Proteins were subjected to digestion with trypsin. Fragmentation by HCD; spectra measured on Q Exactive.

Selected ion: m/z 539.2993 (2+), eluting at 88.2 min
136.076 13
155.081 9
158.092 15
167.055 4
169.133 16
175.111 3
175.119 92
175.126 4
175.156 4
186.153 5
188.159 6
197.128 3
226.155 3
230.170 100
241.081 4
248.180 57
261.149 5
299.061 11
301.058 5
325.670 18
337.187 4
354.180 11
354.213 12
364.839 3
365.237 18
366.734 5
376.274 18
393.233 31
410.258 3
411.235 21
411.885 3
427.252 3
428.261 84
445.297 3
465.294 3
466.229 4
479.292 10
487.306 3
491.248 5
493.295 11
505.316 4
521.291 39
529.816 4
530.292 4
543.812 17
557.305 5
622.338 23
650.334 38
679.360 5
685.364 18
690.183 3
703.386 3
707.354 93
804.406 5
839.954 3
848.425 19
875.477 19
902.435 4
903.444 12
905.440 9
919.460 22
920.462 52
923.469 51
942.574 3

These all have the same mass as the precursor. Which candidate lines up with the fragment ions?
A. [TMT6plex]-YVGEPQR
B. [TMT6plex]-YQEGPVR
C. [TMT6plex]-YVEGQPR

Option B. Matched b and y ions: 3 for A, 9 for B and 3 for C.

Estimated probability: 0.99
Interpreted peaks: y1 175.119; y4 428.261; y5 557.305; y6 685.364; b1 393.233; b2 521.291; b3 650.334; b4 707.354; b5 804.406; y1-NH3 158.092; y3-NH3 354.213; y4-NH3 411.235; a1 365.237; a2 493.295; a3 622.338; a4 679.360; parent-H2O²⁺ 530.292; int GP 155.081; int PV-CO 169.133; int PV 197.128; imm Y 136.076; cleaved tag 230.170